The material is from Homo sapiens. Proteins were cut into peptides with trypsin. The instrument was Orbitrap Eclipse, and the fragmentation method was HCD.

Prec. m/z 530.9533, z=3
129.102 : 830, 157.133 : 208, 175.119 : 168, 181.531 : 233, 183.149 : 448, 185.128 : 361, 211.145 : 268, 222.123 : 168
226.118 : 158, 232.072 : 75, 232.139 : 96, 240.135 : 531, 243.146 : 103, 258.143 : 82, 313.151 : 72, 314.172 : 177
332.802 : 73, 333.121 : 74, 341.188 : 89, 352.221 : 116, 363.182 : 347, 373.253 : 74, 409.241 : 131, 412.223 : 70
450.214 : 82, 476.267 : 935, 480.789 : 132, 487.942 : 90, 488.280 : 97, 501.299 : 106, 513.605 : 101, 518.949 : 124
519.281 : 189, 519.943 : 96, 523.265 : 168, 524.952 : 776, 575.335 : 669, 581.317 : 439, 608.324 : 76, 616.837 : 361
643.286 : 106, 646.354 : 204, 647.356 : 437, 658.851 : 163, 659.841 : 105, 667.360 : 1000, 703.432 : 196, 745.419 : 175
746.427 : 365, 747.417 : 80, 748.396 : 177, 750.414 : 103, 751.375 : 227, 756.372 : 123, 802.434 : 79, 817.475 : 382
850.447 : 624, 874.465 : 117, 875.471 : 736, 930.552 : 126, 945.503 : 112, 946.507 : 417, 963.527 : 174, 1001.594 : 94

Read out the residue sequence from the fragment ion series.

The precursor appears at m/z 530.9533 with charge 3+; its neutral mass is 1589.838 Da.

From the C-terminus, the y series, with water plus one proton (19.018) as its origin:
y1 175.119: +156.101 = R
y2 232.139: +57.020 = G
y3 363.182: +131.043 = M
y4 476.267: +113.085 = L/I
y5 575.335: +99.068 = V
y6 703.432: +128.097 = K
y7 817.475: +114.043 = N
y8 930.552: +113.077 = L/I
y9 1001.594: +71.042 = A
Whole peptide (MH+) minus the last y ion: 589.25 = a gap, left open

Combined: <589.25>ALNKVLMGR. These steps give only the mass of each gap. Any L could be I.

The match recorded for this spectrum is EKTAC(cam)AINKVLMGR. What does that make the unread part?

589.25 = EKTAC(cam) (calculated 589.253)
Total: 1589.838 Da calculated, 1589.838 Da from the precursor.

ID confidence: near certain, 99%
Labelled peaks: 175.119 -> y1, 232.139 -> y2, 240.135 -> b2-H2O, 243.146 -> int. NK, 258.143 -> b2, 341.188 -> b3-H2O, 352.221 -> y6 2+, 363.182 -> y3, 409.241 -> y7 2+, 412.223 -> b4-H2O, 476.267 -> y4, 487.942 -> y13 3+, 488.280 -> y13 3+ isotope, 501.299 -> y9 2+, 524.952 -> precursor-H2O 3+, 575.335 -> y5, 581.317 -> y10 2+, 608.324 -> y11-NH3 2+, 616.837 -> y11 2+, 643.286 -> b6-H2O, 658.851 -> y12-NH3 2+, 667.360 -> y12 2+, 703.432 -> y6, 756.372 -> b7-H2O, 817.475 -> y7, 930.552 -> y8, 1001.594 -> y9
Apparently also in the isolation window: IAEVDASVVR/2 at m/z 529.80, with 185.128 -> b2, 314.172 -> b3, 646.354 -> y6, 745.419 -> y7, 874.465 -> y8, 945.503 -> y9